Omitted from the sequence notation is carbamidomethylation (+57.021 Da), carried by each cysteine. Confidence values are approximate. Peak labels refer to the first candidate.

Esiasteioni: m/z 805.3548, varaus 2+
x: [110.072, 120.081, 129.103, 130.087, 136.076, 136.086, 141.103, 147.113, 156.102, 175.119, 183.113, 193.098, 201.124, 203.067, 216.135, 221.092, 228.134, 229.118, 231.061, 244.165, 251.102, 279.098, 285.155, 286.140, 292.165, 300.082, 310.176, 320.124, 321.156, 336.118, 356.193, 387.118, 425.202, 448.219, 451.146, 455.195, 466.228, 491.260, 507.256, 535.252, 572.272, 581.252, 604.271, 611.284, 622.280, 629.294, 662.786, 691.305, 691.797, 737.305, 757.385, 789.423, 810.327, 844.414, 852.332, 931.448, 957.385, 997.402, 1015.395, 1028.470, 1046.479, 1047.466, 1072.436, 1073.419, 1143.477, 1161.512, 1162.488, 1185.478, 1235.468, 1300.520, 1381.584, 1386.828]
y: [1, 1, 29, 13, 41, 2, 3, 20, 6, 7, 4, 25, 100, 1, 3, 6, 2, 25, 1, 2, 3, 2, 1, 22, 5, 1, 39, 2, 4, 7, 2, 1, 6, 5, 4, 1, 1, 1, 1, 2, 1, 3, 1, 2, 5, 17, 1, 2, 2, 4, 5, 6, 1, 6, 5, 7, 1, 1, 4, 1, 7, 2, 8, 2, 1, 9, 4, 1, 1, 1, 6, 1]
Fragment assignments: y_1 +K at 147.113, y_2 +Y at 310.176, y_3 +D at 425.202, y_4 +F at 572.272, y_5 +G at 629.294, y_6 +K at 757.385, y_7 +S at 844.414, y_8 +S at 931.448, y_8²⁺ at 466.228, y_9 +D at 1046.479, y_10 +D at 1161.512, y_10²⁺ at 581.252, y_11²⁺ +Y at 662.786, y_12 +G at 1381.584, y_12²⁺ at 691.305, b_2 +DI at 229.118, b_3 +G at 286.140, b_12 at 1300.520, y_1-H2O at 129.103, y_1-NH3 at 130.087, y_2-H2O at 292.165, y_5-H2O at 611.284, y_9-H2O at 1028.470, y_10-H2O at 1143.477, a_2 at 201.124, int. GY-CO at 193.098, int. DS at 203.067, int. SK at 216.135, int. GY at 221.092, int. DD at 231.061, int. YD-CO at 251.102, int. YD at 279.098, int. GFD at 320.124, int. GYD at 336.118, int. KGFD at 448.219, int. GYDD at 451.146, imm. F at 120.081, imm. Y at 136.076
Top hit: DIGYDDSSKGFDYK (prob. 99%)
Chemical formula: C71H100N16O27 | Calculated monoisotopic mass: 1608.6944 Da | Precursor mass error: +0.4 ppm | Explained intensity: 82% | Source protein: S-adenosylmethionine synthase (eth-1, P48466) | Position in protein: 88-101 | Taxon: Neurospora crassa | Observed mass: 1608.695 Da

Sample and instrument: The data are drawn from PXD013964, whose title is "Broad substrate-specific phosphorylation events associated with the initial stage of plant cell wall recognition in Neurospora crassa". Source species: Neurospora crassa. Sample conditions: strain: FGSC 2489; genotype: wild type; medium: Vogel's salts, pre-grown on 2% sucrose; treatment: D-galacturonic acid + L-rhamnose; dose: 1 mM each; time: 2 minute. Peptides were generated by digestion with trypsin. Acquisition instrument: Q Exactive.